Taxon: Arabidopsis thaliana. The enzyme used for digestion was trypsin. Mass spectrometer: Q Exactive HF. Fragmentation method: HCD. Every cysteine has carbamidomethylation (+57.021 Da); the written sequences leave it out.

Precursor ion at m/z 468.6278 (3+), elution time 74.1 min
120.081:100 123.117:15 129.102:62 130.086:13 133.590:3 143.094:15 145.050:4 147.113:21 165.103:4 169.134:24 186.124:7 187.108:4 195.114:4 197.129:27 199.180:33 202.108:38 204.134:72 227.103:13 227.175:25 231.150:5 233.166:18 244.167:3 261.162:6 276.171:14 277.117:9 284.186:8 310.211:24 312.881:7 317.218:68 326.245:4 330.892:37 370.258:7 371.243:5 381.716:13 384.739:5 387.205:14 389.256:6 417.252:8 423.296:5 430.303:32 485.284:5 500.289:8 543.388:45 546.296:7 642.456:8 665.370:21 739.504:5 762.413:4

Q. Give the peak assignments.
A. imm. F (120.081), y2 (204.134), y3 (317.218), y1-H2O (129.102), y5 (543.388), internal LL-CO (199.180), y4 (430.303), internal PV (197.129), internal LL (227.175), internal PV-CO (169.134), internal PVL (310.211), b5 (665.370), y1 (147.113), internal IF-CO (233.166), b2 (276.171), internal EP (227.103), y1-NH3 (130.086), b6++ (381.716), internal FE (277.117), y6 (642.456), y7++ (370.258), b3-H2O++ (186.124), b3 (389.256), internal IF (261.162), internal PVLL (423.296), y7 (739.504), b3-H2O (371.243), b6 (762.413), y2-NH3 (187.108), internal VLL (326.245)

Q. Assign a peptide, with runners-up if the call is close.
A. FKIFEPVLLLGK
Probability: 99%

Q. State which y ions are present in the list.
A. y1, y2, y3, y4, y5, y6 and y7.

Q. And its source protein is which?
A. Small ribosomal subunit protein uS9y (RPS16B, Q9M8X9), residues 49 to 60; it is shared, with other genes numbering 2.

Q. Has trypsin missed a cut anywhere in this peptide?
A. Missed after K2; count 1.